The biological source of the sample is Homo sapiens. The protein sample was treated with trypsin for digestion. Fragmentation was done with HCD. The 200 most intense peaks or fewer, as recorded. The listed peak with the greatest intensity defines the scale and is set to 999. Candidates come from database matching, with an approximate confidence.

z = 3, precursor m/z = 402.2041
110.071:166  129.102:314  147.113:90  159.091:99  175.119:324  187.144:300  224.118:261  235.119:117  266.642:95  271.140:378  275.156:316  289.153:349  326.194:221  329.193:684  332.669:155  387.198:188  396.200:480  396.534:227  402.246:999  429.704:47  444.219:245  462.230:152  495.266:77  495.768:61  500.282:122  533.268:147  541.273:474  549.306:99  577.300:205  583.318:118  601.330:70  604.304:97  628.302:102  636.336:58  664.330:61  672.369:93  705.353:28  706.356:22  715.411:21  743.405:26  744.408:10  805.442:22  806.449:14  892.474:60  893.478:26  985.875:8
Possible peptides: {"WRPHSPDGPR": "secure"}
Mods: none | Formula: C53H77N19O14 | Mass error: +0.6 ppm | Intensity explained: 52% | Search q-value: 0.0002 | Protein: GRB10-interacting GYF protein 2 (GIGYF2, Q6Y7W6) | Position in protein: 232-241 | Measured neutral mass: 1203.590 Da | Order not fixed by the main ion series: W1-H4, G8-P9
Assigned peaks: y3 329.193, parent-18^3+ 396.200, y5 541.273, y5^2+ 271.140, b4^2+ 289.153, y1 175.119, y4 444.219, parent-18^3+ iso1 396.534, b4 577.300, immonium H 110.071, b5^2+ 332.669, int. PH 235.119, y6 628.302, immonium W 159.091, a4 549.306, b5 664.330, a5 636.336, b7-18^2+ 429.704